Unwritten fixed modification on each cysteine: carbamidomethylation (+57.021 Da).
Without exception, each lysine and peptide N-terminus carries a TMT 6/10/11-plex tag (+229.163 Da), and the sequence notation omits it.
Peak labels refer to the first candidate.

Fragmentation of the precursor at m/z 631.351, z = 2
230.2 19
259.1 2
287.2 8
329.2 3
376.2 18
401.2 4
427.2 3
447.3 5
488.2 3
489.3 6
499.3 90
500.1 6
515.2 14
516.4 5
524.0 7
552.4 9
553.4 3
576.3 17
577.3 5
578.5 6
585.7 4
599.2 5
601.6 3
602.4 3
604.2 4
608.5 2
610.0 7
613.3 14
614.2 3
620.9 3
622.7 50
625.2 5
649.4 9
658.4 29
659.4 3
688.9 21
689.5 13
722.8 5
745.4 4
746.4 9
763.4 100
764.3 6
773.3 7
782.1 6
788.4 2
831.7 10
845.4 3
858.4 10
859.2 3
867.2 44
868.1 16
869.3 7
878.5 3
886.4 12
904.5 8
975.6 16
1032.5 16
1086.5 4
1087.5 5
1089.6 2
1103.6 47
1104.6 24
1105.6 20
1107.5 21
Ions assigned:
y1 376.2
y2 489.3
y3 649.4
y4 763.4
y5 878.5
y6 975.6
y6^2 488.2
b1 287.2
b3 499.3
b4 613.3
b5 773.3
b6 886.4
y4-NH3 746.4
a1 259.1
a6 858.4
precursor-H2O^2 622.7
b3+i 500.1
b4+i 614.2
y4+i 764.3
Best candidate: GPDNCIK
Conf.: secure
Modified residues: only the fixed ones | Share of listed intensity explained: 45% | Cleavages seen: 6 of 6 | Species: Rattus norvegicus | Measured neutral mass: 1260.687 Da | Residues the ladder does not order: none

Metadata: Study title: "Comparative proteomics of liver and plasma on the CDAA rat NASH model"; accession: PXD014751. Taxon: Rattus norvegicus. Rats were fed a choline-deficient L-amino acid-defined (CDAA) diet with cholesterol to induce NASH or a choline-supplemented (CSAA) control diet, and liver and plasma were profiled by TMT proteomics at 12 weeks to find fibrosis-predictive plasma biomarkers. Healthy and diseased animals were distributed equally across TMT plexes, and the results were integrated with liver RNA-Seq and histology. Conditions of this sample: strain: Han Wistar (RjHan:WI); time: 12 weeks on diet; diet: CDAA and CSAA animals mixed in one TMT plex. Protein cleavage by trypsin. Which instrument and fragmentation? Orbitrap Fusion Lumos and CID. Fragment tolerance: 0.5 m/z.